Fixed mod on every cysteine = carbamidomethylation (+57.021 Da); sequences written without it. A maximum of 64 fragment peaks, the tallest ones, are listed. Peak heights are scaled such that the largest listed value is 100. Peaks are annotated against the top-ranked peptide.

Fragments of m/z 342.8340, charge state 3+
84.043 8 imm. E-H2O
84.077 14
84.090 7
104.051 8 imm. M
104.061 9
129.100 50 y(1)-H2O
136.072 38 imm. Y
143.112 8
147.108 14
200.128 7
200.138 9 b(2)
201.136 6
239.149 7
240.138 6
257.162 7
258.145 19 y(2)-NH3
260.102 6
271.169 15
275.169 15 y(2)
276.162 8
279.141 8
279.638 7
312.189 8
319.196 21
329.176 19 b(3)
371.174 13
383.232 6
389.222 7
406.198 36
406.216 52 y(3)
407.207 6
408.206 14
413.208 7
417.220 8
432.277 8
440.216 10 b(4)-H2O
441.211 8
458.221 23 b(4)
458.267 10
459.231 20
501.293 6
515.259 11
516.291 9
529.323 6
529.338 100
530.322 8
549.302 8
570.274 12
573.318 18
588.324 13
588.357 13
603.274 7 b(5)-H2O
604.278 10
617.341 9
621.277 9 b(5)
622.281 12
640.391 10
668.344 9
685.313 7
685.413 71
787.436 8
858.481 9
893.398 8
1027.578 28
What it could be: {"KAEEYMQK": "confident"}
Modified residues: none | Elemental formula: C44H71N11O15S | Calculated mass: 1025.4852 Da | Mass error: -4.9 ppm | Matched intensity: 28% | Cleavages seen: 5 of 7

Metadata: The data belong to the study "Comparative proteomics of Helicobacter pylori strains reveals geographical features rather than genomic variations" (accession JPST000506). Conditions of this sample: organism: Helicobacter pylori. Cleavage enzyme: trypsin.